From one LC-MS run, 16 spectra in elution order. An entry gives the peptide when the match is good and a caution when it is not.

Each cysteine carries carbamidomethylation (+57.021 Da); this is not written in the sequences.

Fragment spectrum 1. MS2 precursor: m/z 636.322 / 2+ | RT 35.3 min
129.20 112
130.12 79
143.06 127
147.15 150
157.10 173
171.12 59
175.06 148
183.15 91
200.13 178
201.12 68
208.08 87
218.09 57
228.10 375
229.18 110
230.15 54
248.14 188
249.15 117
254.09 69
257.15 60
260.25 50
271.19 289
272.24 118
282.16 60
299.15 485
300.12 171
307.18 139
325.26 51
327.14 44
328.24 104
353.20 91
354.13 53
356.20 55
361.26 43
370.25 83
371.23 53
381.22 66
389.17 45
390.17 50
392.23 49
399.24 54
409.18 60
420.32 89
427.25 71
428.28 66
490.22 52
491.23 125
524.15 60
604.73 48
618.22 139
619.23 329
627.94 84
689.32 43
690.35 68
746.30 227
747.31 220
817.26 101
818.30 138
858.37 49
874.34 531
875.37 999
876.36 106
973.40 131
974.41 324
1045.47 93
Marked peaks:
175.06	y1
618.22	y5
689.32	y6
746.30	y7
817.26	y8
409.18	y8^2+
874.34	y9
973.40	y10
228.10	b3
299.15	b4
129.20	a2
200.13	a3
271.19	a4
370.25	a5
427.25	a6
157.10	b2 or y1-H2O
ID: VGAAVGAGAGNEE[Methyl]R, tentative; alternatively VGAAVGAGAGNE[Methyl]ER, doubtful
Measured neutral mass: 1270.629 Da

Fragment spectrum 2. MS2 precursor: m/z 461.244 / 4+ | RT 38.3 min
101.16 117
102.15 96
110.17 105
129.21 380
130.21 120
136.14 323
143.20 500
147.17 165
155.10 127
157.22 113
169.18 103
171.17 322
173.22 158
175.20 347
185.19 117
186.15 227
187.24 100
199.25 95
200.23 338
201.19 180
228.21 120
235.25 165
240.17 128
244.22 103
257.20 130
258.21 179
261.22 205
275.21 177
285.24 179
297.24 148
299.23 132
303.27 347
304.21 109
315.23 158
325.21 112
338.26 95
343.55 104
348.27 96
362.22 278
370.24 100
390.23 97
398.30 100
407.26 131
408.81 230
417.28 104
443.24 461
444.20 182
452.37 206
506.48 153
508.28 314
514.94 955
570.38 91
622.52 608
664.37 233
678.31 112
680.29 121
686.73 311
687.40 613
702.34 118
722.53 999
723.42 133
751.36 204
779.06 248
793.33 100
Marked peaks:
175.20	y1
303.27	y2
514.94	y8^2+
622.52	y10^2+
686.73	y11^2+
722.53	y12^2+
779.06	y13^2+
171.17	b2
285.24	b3
398.30	b4
407.26	b8^2+
143.20	a2
257.20	a3
ID: VANLAESQPDREVEKR as its M+1 isotope, confident
Formula: C76H129N25O28
Bond coverage: 8 of 15
Measured neutral mass: 1840.947 Da (M+1 peak)
Order not fixed by the main ion series: V1-A2, S7-Q8, P9-E14

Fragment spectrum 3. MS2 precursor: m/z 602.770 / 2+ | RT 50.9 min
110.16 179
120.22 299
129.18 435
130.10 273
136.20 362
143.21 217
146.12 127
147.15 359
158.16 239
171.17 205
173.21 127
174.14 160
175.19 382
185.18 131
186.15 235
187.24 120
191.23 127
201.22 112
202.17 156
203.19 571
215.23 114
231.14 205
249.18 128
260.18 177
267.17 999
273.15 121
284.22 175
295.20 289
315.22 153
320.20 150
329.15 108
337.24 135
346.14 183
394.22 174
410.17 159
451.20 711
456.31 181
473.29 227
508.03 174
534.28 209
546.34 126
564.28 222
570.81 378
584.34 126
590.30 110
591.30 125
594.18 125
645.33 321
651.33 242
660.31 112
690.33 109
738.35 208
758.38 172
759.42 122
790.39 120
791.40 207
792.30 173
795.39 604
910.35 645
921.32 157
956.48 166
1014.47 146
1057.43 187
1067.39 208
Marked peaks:
147.15	y1
337.24	y2
394.22	y3
451.20	y4
564.28	y5
651.33	y6
738.35	y7
795.39	y8
910.35	y9
1057.43	y10
295.20	b2
410.17	b3
129.18	y1-H2O
267.17	a2
ID: M[Oxidation]FDGSSIGGW[Trp->Kynurenin]K, fairly confident
Formula: C52H77N13O18S
Bond coverage: 10 of 10
Measured neutral mass: 1203.525 Da
Order not fixed by the main ion series: none

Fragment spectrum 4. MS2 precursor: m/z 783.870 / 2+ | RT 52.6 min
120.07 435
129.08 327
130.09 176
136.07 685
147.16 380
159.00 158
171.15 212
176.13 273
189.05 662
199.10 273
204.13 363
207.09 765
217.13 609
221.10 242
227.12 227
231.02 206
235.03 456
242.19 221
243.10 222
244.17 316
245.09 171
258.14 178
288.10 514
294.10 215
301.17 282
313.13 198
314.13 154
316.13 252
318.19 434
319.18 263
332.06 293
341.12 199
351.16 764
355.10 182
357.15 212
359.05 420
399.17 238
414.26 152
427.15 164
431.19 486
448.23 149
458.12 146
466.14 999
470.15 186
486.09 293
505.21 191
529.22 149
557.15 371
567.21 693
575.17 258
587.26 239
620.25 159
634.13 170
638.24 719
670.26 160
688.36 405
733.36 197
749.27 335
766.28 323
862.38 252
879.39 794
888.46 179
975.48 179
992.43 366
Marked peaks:
147.16	y1
294.10	y2
351.16	y3
466.14	y4
567.21	y5
638.24	y6
766.28	y7
879.39	y8
992.43	y9
217.13	b2
332.06	b3
575.17	b6
688.36	b7
129.08	y1-H2O
448.23	y4-H2O
620.25	y6-H2O
862.38	y8-NH3
975.48	y9-NH3
199.10	b2-H2O
486.09	b5-H2O
557.15	b6-H2O
670.26	b7-H2O
189.05	a2
120.07	immonium F
ID: SEDDGAILQATN[Deamidated]GFK, confident
Formula: C66H103N17O27
Bond coverage: 11 of 14
From protein: Uncharacterized protein (SPN3US_0055, G5DEE8)
Measured neutral mass: 1565.725 Da
Order not fixed by the main ion series: S1-E2, D4-A6

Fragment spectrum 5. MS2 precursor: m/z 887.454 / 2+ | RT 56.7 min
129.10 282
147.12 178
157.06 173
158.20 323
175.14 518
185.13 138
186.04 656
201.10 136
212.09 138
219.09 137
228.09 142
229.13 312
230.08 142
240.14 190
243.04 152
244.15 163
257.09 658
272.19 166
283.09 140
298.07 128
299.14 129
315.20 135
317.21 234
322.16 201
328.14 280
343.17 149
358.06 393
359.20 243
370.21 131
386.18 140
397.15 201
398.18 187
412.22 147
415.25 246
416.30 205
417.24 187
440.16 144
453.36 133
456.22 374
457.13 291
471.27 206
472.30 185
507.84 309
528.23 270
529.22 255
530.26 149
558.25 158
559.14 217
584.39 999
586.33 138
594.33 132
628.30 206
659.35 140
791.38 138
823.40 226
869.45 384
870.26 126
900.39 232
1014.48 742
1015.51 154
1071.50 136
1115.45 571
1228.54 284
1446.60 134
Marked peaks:
175.14	y1
359.20	y3
456.22	y4
584.39	y5
1014.48	y8
507.84	y8^2+
1115.45	y9
558.25	y9^2+
1228.54	y10
1446.60	y12
186.04	b2
257.09	b3
328.14	b4
415.25	b5
659.35	b7
157.06	y1-H2O
900.39	y7-NH3
240.14	b3-NH3
397.15	b5-H2O
528.23	b6-H2O
158.20	a2
229.13	a3
1015.51	y8 iso1
ID: NAAASMITPW[Dioxidation]DKPAIR, fairly confident
Formula: C77H124N22O24S
Bond coverage: 11 of 15
From protein: Putative major capsid protein (SPN3US_0075, G5DEG8)
Measured neutral mass: 1772.893 Da
Order not fixed by the main ion series: N1-A2, P9-D11, A14-I15

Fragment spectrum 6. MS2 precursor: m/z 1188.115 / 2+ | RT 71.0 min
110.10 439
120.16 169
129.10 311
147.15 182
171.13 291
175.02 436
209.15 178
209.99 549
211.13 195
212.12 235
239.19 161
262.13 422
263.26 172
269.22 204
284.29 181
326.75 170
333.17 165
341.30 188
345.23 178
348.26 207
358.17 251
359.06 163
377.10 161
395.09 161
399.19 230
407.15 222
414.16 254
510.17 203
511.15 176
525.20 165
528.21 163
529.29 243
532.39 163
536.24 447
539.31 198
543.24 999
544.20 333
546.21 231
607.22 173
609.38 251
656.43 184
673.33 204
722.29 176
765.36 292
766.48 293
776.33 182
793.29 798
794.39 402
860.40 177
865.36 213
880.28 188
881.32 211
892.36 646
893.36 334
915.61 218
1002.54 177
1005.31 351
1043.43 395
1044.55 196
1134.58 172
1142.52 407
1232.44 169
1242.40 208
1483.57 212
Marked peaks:
175.02	y1
407.15	y3
536.24	y4
880.28	y7
1043.43	y8
1142.52	y9
860.40	y14^2+
171.13	b2
399.19	b4
528.21	b5
892.36	b8
1005.31	b9
510.17	b5-H2O
765.36	a7
776.33	b7-NH3 or y6-NH3
793.29	y6 or b7
110.10	immonium H
893.36	b8 iso1
1044.55	y8 iso1
ID: AVIDEQHVLQVVYSKEEMTR as its M+1 isotope, fairly confident
Formula: C103H168N28O34S
Bond coverage: 12 of 19
From protein: Uncharacterized protein (SPN3US_0108, G5DEK1)
Measured neutral mass: 2374.215 Da (M+1 peak)
Order not fixed by the main ion series: A1-V2, I3-D4, H7-V8, Q10-V11, S14-E16, M18-T19

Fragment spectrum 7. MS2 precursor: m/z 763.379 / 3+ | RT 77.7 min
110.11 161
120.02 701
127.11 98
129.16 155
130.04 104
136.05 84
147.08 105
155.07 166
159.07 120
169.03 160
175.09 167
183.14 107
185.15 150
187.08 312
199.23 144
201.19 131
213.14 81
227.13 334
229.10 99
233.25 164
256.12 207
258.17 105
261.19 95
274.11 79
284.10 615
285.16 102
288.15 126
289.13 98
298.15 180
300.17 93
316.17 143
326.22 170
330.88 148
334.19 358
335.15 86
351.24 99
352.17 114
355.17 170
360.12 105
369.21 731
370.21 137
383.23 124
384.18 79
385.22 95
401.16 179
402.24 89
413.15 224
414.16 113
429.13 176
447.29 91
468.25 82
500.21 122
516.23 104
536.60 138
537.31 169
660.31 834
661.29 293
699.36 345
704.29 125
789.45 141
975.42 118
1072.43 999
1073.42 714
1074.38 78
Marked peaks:
175.09	y1
369.21	y3
185.15	y3^2+
660.31	y6
330.88	y6^2+
789.45	y7
975.42	y8
1072.43	y9
699.36	y12^2+
187.08	b2
334.19	b3
447.29	b4
351.24	y3-H2O
352.17	y3-NH3
169.03	b2-H2O
316.17	b3-H2O
500.21	b5-H2O
110.11	immonium H
120.02	immonium F
159.07	immonium W
370.21	y3 iso1
661.29	y6 iso1
1073.42	y9 iso1
ID: EGFLADSLGPEVPWEPGHPPR as its M+1 isotope, confident
Formula: C105H151N27O31
Bond coverage: 10 of 20
From protein: Uncharacterized protein (SPN3US_0087, G5DEI0)
Measured neutral mass: 2287.115 Da (M+1 peak)
Order not fixed by the main ion series: E1-G2, A5-G9, P10-V12, P16-H18

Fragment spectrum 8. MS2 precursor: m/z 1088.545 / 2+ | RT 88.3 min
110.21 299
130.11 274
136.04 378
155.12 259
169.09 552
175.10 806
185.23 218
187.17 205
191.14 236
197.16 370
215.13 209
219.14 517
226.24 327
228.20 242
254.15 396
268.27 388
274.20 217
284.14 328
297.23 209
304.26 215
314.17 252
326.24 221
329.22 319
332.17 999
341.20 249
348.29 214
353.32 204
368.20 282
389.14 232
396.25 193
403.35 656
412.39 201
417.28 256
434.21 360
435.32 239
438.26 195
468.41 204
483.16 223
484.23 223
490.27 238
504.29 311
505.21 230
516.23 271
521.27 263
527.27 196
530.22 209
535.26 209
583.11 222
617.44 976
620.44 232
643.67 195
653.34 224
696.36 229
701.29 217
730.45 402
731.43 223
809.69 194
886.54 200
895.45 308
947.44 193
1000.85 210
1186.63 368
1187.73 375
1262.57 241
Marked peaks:
175.10	y1
417.28	y4
504.29	y5
617.44	y6
730.45	y7
886.54	y9
1186.63	y12
434.21	b4
530.22	b5-NH3
731.43	y7 iso1
ID: M[Oxidation]DNGLDTIIGENGVLLSGGQR as its M+1 isotope, fairly confident
Formula: C89H151N27O34S
Bond coverage: 8 of 20
Measured neutral mass: 2175.075 Da (M+1 peak)
Order not fixed by the main ion series: M1-G4, L5-I9, G10-N12, G13-V14, G18-Q20

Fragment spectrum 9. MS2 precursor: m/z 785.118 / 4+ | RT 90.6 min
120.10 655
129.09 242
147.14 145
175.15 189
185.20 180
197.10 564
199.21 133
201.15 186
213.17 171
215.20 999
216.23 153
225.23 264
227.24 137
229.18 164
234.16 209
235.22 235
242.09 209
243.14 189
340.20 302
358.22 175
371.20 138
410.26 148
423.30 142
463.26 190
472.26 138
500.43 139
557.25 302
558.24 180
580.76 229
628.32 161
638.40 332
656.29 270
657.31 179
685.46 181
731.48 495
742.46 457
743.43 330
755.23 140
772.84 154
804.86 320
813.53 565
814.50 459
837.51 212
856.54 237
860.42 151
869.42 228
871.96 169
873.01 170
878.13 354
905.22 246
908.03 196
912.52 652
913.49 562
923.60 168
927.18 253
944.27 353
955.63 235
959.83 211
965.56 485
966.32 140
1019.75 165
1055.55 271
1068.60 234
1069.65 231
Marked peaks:
147.14	y1
234.16	y2
463.26	y4
423.30	y7^2+
638.40	y11^2+
731.48	y13^2+
804.86	y14^2+
869.42	y15^2+
905.22	y16^2+
955.63	y17^2+
1055.55	y19^2+
878.13	y24^3+
965.56	y26^3+
358.22	b3
129.09	y1-H2O
340.20	b3-H2O
215.20	a2
120.10	immonium F
ID: EIDFGNTHLAETAEM[Oxidation]GEDEADRILTQSK as its M+1 isotope, confident
Formula: C130H206N36O52S
Bond coverage: 14 of 27
From protein: Uncharacterized protein (SPN3US_0039, G5DED2)
Measured neutral mass: 3136.443 Da (M+1 peak)
Order not fixed by the main ion series: E1-I2, G5-L9, A10-E11, G16-E17, D18-D21, R22-L24, T25-Q26

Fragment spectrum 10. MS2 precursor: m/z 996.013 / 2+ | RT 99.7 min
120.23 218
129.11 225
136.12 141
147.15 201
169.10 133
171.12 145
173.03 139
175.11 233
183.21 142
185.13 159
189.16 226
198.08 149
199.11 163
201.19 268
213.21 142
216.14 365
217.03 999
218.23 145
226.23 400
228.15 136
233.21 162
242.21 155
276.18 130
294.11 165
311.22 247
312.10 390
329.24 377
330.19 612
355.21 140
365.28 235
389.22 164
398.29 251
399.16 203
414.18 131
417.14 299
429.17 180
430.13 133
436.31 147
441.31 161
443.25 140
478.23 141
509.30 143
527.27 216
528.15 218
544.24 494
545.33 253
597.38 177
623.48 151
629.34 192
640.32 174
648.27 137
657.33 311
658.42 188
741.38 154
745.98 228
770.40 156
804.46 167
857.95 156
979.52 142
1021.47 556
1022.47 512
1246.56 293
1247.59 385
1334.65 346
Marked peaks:
147.15	y1
365.28	y3
478.23	y4
1021.47	y8
1246.56	y10
217.03	b2
330.19	b3
417.14	b4
129.11	y1-H2O
199.11	b2-H2O
312.10	b3-H2O
527.27	b5-H2O
528.15	b5-NH3
640.32	b6-H2O
189.16	a2
389.22	a4
ID: SELSQLSPQPLW[Dioxidation]DIFAK, fairly confident
Formula: C91H139N21O29
Bond coverage: 8 of 16
Measured neutral mass: 1990.011 Da
Order not fixed by the main ion series: S1-E2, Q5-S7, P8-Q9, P10-D13, F15-A16

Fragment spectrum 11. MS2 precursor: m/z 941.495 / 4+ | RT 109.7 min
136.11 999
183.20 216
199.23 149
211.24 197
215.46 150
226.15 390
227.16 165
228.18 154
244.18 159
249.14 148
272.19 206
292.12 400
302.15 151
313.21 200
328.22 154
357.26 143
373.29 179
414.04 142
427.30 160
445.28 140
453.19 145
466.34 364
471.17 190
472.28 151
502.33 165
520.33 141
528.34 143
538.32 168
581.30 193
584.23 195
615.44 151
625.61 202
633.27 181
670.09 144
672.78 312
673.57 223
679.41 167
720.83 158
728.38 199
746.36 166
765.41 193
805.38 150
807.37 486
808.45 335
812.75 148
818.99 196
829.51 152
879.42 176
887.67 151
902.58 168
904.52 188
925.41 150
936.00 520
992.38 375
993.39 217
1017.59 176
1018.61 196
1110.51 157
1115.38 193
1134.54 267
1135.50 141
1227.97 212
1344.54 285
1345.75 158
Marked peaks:
466.34	y3
581.30	y4
807.37	y6
992.38	y8
1134.54	y10
1344.54	y12
672.78	y12^2+
765.41	y14^2+
879.42	y16^2+
936.00	y17^2+
1115.38	y21^2+
1227.97	y23^2+
818.99	y23^3+
302.15	b3
373.29	b4
520.33	b5
633.27	b6
746.36	b7
904.52	b9
1017.59	b10
728.38	b7-H2O
829.51	b8-H2O
136.11	immonium Y
993.39	y8 iso1
1135.50	y10 iso1
ID: STLAM[Oxidation]LLTGLYQPQSGTILLDGQPIAAGQPEDYRK as its M+1 isotope, confident
Formula: C166H269N43O54S
Bond coverage: 18 of 34
Measured neutral mass: 3761.951 Da (M+1 peak)
Order not fixed by the main ion series: S1-L3, T8-G9, Y11-Q12, P13-Q14, S15-I18, L20-D21, G22-Q23, P24-I25, G28-Q29, P30-E31, Y33-K35

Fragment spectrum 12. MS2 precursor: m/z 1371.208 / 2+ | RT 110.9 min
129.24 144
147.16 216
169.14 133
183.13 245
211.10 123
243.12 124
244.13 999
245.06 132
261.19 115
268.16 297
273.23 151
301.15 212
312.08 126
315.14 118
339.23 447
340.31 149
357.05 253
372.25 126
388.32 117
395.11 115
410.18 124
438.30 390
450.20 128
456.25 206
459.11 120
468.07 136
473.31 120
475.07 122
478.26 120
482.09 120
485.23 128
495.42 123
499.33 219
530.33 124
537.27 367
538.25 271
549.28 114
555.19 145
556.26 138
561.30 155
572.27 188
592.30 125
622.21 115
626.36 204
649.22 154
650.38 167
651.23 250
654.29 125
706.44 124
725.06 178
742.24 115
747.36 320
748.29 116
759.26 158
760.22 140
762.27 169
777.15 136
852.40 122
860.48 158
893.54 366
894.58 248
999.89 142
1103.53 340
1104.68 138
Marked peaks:
147.16	y1
244.13	y2
357.05	y3
456.25	y4
555.19	y5
626.36	y6
893.54	y9
1103.53	y11
301.15	b2
592.30	b5
649.22	b6
777.15	b8
339.23	y3-H2O
438.30	y4-H2O
537.27	y5-H2O
759.26	b8-H2O
894.58	y9 iso1
1104.68	y11 iso1
ID: NWSGFGGALDM[Oxidation]LEENPLPAVAVVIPK as its M+1 isotope, confident
Formula: C125H194N30O37S
Bond coverage: 12 of 25
Measured neutral mass: 2740.401 Da (M+1 peak)
Order not fixed by the main ion series: N1-W2, S3-F5, G7-A8, L9-N15, P16-L17, P18-V20

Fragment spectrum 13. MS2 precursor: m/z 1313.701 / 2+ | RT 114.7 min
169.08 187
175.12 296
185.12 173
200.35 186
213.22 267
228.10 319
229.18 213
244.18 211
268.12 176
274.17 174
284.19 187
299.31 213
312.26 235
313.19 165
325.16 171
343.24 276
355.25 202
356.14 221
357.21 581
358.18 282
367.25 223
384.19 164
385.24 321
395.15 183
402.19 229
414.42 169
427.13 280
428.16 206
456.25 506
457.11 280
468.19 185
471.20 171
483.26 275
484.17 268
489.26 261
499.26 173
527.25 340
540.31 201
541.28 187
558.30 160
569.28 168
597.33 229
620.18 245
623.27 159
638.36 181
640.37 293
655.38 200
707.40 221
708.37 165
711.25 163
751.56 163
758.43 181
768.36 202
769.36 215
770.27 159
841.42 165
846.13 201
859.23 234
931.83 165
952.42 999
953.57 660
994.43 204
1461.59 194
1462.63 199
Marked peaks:
175.12	y1
620.18	y5
707.40	y6
994.43	y9
228.10	b2
357.21	b3
456.25	b4
569.28	b5
640.37	b6
768.36	b7
489.26	y3-NH3
623.27	b6-NH3
ID: INEVLAQLGLDPNAALSSLSGGW[Dioxidation]LR, doubtful
Measured neutral mass: 2625.387 Da

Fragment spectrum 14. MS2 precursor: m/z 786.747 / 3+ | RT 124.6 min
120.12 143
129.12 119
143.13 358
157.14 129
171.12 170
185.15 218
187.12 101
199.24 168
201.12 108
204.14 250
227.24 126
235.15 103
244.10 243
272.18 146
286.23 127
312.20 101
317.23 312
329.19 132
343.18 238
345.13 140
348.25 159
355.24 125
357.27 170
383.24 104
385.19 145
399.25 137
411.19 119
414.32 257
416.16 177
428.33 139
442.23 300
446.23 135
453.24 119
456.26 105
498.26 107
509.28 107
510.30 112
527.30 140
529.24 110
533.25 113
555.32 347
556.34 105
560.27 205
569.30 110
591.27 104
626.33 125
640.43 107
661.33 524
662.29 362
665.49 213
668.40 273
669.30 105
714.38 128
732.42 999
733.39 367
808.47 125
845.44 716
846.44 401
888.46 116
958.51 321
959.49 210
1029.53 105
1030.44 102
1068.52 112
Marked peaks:
204.14	y2
317.23	y3
446.23	y4
560.27	y5
661.33	y6
732.42	y7
845.44	y8
958.51	y9
1029.53	y10
171.12	b2
343.18	b4
442.23	b5
555.32	b6
668.40	b7
665.49	b12^2+
129.12	y1-H2O
187.12	y2-NH3
714.38	y7-H2O
1068.52	b10-H2O
143.13	a2
527.30	a6
640.43	a7
556.34	b6 iso1
669.30	b7 iso1
733.39	y7 iso1
846.44	y8 iso1
959.49	y9 iso1
ID: GIGDVLIAW[Dioxidation]ENEALLATNELGK, fairly confident
Formula: C104H168N26O36
Bond coverage: 14 of 21
Measured neutral mass: 2357.219 Da
Order not fixed by the main ion series: G1-I2, G3-D4, A8-E12, G21-K22

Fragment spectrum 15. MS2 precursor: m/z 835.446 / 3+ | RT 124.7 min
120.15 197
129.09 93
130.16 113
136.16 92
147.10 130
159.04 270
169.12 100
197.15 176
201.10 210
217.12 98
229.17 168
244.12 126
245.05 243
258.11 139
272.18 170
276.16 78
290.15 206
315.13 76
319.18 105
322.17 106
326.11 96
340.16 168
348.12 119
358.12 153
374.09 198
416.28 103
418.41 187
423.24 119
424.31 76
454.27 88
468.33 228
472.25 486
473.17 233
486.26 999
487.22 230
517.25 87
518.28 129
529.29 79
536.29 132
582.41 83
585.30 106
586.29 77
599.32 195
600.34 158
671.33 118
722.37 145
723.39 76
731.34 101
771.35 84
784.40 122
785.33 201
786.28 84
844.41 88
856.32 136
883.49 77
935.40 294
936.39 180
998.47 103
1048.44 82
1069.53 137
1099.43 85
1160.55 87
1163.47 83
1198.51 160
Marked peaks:
147.10	y1
290.15	y2
486.26	y4
599.32	y5
856.32	y7
671.33	y11^2+
1160.55	y19^2+
322.17	b3
423.24	b4
536.29	b5
722.37	b6
935.40	b8
1048.44	b9
582.41	b10^2+
129.09	y1-H2O
518.28	b5-H2O
468.33	b8^2+ or y4-H2O
785.33	y6 or y13^2+
159.04	immonium W
487.22	y4 iso1
723.39	b6 iso1
936.39	b8 iso1
ID: AIHTLWNVLDELDQAWLPVE[Methyl]K, leaning; alternatively AIHTLWNVLDE[Methyl]LDQAWLPVEK, doubtful
Measured neutral mass: 2503.316 Da

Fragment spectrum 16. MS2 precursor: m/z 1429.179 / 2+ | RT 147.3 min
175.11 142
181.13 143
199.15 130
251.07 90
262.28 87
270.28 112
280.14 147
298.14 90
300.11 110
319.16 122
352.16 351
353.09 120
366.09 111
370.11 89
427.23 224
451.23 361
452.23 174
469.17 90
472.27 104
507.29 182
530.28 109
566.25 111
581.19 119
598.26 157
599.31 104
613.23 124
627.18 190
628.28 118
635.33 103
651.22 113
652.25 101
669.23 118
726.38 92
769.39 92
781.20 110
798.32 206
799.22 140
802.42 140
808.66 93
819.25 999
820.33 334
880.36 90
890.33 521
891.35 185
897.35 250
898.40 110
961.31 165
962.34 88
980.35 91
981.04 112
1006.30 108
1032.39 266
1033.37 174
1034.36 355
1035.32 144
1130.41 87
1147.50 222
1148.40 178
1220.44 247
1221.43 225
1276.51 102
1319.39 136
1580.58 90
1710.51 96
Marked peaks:
175.11	y1
319.16	y3
507.29	y5
635.33	y7
819.25	y9
890.33	y10
961.31	y11
1032.39	y12
1220.44	y14
1580.58	y18
980.35	y21^2+
370.11	b4
469.17	b5
598.26	b6
669.23	b7
798.32	b8
897.35	b9
1034.36	b10
1147.50	b11
1276.51	b12
769.39	b15^2+
251.07	b3-H2O
352.16	b4-H2O
451.23	b5-H2O
581.19	b6-NH3
651.22	b7-H2O
781.20	b8-NH3
880.36	b9-NH3
1130.41	b11-NH3
820.33	y9 iso1
891.35	y10 iso1
898.40	b9 iso1
962.34	y11 iso1
1033.37	y12 iso1
1035.32	b10 iso1
1148.40	b11 iso1
1221.43	y14 iso1
ID: GNPTVEAEVHLEGGFVGMAAAPSGASTGSR as its M+1 isotope, tentative
Measured neutral mass: 2856.343 Da (M+1 peak)

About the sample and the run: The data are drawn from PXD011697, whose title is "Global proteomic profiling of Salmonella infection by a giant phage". The sample derives from Salmonella phage SPN3US. Conditions of this sample: material: cells; medium: M9CA medium with glucose. The proteins underwent trypsin digestion. Acquisition instrument: Orbitrap Fusion Lumos. MS2 resolution: low (0.5 m/z tolerance).